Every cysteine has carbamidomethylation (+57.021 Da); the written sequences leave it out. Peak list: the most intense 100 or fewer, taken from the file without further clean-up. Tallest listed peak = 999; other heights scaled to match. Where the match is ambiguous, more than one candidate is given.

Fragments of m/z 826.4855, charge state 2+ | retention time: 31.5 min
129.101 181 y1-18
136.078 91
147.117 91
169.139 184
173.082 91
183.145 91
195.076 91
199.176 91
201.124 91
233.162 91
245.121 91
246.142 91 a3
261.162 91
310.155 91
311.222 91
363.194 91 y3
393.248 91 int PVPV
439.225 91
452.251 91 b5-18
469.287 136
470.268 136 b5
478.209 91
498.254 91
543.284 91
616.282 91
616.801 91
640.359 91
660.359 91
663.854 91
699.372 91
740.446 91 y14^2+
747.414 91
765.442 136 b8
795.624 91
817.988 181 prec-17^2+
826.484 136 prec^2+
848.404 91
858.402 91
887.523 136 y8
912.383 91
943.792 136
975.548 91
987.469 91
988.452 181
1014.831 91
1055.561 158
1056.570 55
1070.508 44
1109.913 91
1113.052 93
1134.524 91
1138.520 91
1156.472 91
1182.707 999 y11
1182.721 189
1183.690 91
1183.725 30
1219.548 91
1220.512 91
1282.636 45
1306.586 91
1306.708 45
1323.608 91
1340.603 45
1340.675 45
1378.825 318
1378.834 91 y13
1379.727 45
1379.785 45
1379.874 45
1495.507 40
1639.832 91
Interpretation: TATPVPVVVIALQDTK 90%
Elemental formula: C75H130N18O23 | Calculated mass: 1650.9556 Da | Mass error: +0.5 ppm | Measured neutral mass: 1650.956 Da | Order not shown by the fragments: T1-A2, P4-V5, P6-V8, V9-Q13, D14-K16

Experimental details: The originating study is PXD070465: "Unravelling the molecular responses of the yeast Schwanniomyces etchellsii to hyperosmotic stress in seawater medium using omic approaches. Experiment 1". Conditions of this sample: organism: Schwanniomyces etchellsii; strain: CECT 11406; material: yeast cells. The sample was digested using trypsin. The instrument in this experiment was TripleTOF 6600+.